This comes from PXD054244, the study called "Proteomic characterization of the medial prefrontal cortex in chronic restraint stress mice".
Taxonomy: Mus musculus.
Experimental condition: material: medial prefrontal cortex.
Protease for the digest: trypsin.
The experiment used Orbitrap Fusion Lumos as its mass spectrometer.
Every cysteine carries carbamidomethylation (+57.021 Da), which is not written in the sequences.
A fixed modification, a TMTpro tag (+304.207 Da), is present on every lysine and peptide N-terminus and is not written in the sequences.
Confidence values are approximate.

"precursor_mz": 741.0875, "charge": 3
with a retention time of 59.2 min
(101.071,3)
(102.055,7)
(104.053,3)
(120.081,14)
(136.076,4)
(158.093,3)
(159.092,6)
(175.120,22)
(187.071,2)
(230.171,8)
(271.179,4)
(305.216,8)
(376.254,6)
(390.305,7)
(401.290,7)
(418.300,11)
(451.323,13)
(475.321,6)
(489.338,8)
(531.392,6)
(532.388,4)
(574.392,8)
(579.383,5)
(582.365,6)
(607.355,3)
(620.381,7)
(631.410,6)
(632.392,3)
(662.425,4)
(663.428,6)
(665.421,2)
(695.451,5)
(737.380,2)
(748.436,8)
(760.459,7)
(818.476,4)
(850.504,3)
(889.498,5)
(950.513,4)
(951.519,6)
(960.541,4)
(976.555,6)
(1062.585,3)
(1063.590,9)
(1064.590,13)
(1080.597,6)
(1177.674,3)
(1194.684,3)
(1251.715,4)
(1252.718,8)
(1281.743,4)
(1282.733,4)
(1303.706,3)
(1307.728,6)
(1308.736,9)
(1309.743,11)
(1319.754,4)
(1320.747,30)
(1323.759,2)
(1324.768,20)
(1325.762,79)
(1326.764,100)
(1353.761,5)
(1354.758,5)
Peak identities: 451.32 -> y1 +K, 582.37 -> y2 +M, 695.45 -> y3 +L, 376.25 -> b1 +A, 489.34 -> b2 +L, 620.38 -> b3 +M, 748.44 -> b4 +Q, 976.56 -> b6 +LD, 101.07 -> imm Q, 104.05 -> imm M, 120.08 -> imm F, 305.22 -> cleaved tag
Possible identities:
* ALMQLDFQQFLMK	0.90
Chemical formula: C90[13C]14H167N19[15N]4O25S2 | Calculated monoisotopic mass: 2220.2296 Da | Precursor mass error: +5.0 ppm | Matched intensity: 15% | Protein match: Syndetin (Vps50, Q8CI71) | Protein's organism: Mus musculus | Measured neutral mass: 2220.241 Da | Stretches of unproven order: L5-D6, F7-F10
Probable second peptide in the scan: AVVGEEALTSDDLLYLEFLQK, 4+, precursor 741.17. Ions: 475.32 -> b2, 574.39 -> b3, 579.38 -> y2, 631.41 -> b4, 760.46 -> b5, 889.50 -> b6, 960.54 -> b7